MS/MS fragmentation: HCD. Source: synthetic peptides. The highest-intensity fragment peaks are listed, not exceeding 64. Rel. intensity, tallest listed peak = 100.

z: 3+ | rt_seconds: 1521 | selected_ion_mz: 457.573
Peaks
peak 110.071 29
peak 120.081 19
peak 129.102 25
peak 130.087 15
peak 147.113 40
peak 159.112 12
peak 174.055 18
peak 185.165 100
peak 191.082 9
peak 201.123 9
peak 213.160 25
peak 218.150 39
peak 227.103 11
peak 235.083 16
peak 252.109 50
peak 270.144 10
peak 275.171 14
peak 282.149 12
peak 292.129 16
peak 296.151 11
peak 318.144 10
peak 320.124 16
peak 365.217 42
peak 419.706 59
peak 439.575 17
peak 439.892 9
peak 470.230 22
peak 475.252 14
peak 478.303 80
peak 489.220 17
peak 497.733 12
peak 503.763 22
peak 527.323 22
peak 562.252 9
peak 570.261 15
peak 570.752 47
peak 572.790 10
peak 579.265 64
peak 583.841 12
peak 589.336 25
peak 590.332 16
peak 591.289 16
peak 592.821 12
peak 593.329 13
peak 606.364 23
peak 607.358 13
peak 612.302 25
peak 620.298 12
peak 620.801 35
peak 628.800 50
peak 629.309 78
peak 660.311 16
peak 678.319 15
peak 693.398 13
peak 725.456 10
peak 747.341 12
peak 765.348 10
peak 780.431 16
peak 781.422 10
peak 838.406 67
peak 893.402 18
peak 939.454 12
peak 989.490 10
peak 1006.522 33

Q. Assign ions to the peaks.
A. y1 +K = 147.113 | y2 +A = 218.150 | y3 +F = 365.217 | y4 +L = 478.303 | y5 +Q = 606.364 | y6 +S = 693.398 | y7 +S = 780.431 | y9 +PE = 1006.522 | y9^2 = 503.763 | y11^2 +NH = 629.309 | b5 = 591.289 | b5^2 = 296.151 | b6 +S = 678.319 | b7 +S = 765.348 | b8 +Q = 893.402 | y1-H2O = 129.102 | y1-NH3 = 130.087 | y2-NH3 = 201.123 | y5-NH3 = 589.336 | y9-NH3 = 989.490 | y11-H2O^2 = 620.298 | y11-NH3^2 = 620.801 | b6-H2O = 660.311 | b7-H2O = 747.341 | int(PE) = 227.103 | int(NH) = 252.109 | imm. H = 110.071 | imm. F = 120.081

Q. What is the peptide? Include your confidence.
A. LNHPESSQLFAK
Reliability: 99%

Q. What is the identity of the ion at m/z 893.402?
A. m/z 893.402 corresponds to b8, i.e. the first 8 residues (LNHPESSQ), charge 1+.

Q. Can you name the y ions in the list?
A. y1, y2, y3, y4, y5, y6, y7, y9 and y11.